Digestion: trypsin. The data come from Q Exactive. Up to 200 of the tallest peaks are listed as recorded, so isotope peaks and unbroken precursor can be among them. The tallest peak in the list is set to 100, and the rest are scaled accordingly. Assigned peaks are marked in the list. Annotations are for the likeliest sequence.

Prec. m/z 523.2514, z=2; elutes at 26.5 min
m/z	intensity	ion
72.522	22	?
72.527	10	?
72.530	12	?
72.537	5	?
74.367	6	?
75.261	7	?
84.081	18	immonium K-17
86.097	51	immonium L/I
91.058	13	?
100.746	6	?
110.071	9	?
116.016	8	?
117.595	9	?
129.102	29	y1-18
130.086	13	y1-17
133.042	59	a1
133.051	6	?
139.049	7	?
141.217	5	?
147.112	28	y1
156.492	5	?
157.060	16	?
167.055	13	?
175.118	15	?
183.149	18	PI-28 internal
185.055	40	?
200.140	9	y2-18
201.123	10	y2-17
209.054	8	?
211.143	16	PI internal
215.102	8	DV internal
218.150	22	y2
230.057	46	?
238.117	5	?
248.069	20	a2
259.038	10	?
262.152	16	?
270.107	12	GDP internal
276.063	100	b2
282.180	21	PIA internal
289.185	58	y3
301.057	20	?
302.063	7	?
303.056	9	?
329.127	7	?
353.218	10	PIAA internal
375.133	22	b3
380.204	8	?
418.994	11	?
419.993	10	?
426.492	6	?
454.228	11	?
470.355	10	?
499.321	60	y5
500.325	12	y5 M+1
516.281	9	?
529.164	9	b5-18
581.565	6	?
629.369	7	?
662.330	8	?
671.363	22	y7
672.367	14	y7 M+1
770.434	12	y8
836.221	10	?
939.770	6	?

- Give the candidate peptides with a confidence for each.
  1. C(cam)DVGDPIAAK (0.99)

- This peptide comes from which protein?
  3-oxoacyl-(Acyl-carrier-protein) reductase (fabG, A0A0K2GHN6), residues 60 to 69.

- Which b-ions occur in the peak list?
  b2 and b3.